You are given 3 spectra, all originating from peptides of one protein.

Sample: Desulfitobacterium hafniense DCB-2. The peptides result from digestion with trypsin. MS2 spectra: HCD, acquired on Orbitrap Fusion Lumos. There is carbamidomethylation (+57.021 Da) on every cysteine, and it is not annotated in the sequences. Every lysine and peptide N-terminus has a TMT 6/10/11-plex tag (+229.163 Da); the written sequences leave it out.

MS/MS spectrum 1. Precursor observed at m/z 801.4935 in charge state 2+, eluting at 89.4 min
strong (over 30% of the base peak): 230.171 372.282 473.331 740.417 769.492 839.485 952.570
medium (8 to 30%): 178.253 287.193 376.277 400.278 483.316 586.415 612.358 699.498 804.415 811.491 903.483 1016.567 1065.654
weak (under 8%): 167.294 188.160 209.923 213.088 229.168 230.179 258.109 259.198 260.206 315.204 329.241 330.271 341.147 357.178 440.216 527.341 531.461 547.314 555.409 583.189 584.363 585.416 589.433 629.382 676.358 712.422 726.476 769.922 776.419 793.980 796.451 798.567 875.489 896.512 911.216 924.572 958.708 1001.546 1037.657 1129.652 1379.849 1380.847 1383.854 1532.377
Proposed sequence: GIM(ox)EQVILPK
How sure: very strong, 99%
Runners-up: none in contention
Peak labels: y2 = 473.331, prec-CH4SO²⁺ = 769.492, b7-CH4SO = 952.570, tag ion = 230.171, b5-CH4SO = 740.417, b6-CH4SO = 839.485, a2 = 372.282, b8-CH4SO = 1065.654, y3 = 586.415, y1 = 376.277, b2 = 400.278, b1 = 287.193, b4-CH4SO = 612.358, b6 = 903.483, b5 = 804.415, b7 = 1016.567, y4 = 699.498, b3-CH4SO = 483.316, b8 = 1129.652, a6 = 875.489, b4 = 676.358, a1 = 259.198, b3 = 547.314, internal EQV = 357.178, y7-H2O = 1037.657, y5 = 798.567, a5 = 776.419

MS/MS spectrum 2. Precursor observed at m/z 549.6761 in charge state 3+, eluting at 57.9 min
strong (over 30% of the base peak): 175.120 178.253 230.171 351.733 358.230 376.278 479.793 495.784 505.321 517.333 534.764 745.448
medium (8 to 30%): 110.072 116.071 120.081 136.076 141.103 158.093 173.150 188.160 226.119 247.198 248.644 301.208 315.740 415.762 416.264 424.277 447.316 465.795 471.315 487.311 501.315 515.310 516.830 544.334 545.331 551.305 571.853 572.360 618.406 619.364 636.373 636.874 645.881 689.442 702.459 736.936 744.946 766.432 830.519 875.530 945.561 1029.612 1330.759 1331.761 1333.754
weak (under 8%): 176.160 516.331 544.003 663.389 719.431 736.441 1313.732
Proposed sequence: KDQQAIEK
How sure: very strong, 99%
Runners-up: none in contention
Peak labels: tag ion = 230.171, y1 = 376.278, b2²⁺ = 351.733, y2 = 505.321, b4²⁺ = 479.793, y4 = 689.442, b5²⁺ = 515.310, y3 = 618.406, y6 = 945.561, y2-H2O = 487.311, b3²⁺ = 415.762, b5 = 1029.612, b2 = 702.459, b3 = 830.519, b7²⁺ = 636.373, b6²⁺ = 571.853, prec-NH3³⁺ = 544.003

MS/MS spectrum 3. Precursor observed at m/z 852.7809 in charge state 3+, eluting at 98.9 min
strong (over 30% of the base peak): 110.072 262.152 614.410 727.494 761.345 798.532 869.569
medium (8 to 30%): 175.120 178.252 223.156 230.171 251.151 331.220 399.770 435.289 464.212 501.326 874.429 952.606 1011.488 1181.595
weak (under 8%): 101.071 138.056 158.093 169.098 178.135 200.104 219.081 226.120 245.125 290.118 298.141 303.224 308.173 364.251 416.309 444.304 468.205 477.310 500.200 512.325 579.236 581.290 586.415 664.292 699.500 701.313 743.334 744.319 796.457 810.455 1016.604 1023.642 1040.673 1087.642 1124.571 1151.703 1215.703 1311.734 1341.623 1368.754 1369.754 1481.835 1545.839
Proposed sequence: TIGLLAAM(ox)AQCGLHIPAESDSR
How sure: very strong, 99%
Runners-up: none in contention
Peak labels: y7 = 761.345, y2 = 262.152, b5 = 727.494, b4 = 614.410, b6 = 798.532, immonium H = 110.072, b7 = 869.569, y8 = 874.429, b3 = 501.326, internal LH-CO = 223.156, y9 = 1011.488, b8-CH4SO = 952.606, tag ion = 230.171, y4 = 464.212, b1 = 331.220, y1 = 175.120, internal LH = 251.151, y11 = 1181.595, y7-NH3 = 744.319, y12 = 1341.623, b2 = 444.304, b9-CH4SO = 1023.642, y2-NH3 = 245.125, b8 = 1016.604, a4 = 586.415, internal GLH = 308.173, b13-CH4SO = 1481.835, internal PAE = 298.141, internal PAESD = 500.200, y7-H2O = 743.334, b9 = 1087.642, y1-NH3 = 158.093, internal PA = 169.098, b10-CH4SO = 1151.703, internal CGLH = 468.205, a5 = 699.500, a1 = 303.224, internal AM(ox) = 219.081, a2 = 416.309, b12-CH4SO 13C = 1369.754, b12-CH4SO = 1368.754, y6 = 664.292, y10 = 1124.571, b10 = 1215.703, internal AAM(ox) = 290.118, internal AQ = 200.104, b13 = 1545.839, b11-CH4SO = 1311.734, immonium Q = 101.071

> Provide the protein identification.
Endonuclease MutS2 (mutS2, B8G0M9).

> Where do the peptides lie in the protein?
GIMEQVILPK (120-129), TIGLLAAMAQCGLHIPAESDSR (345-366), KDQQAIEK (601-608).

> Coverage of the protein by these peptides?
40 of 789 residues; coverage 5%.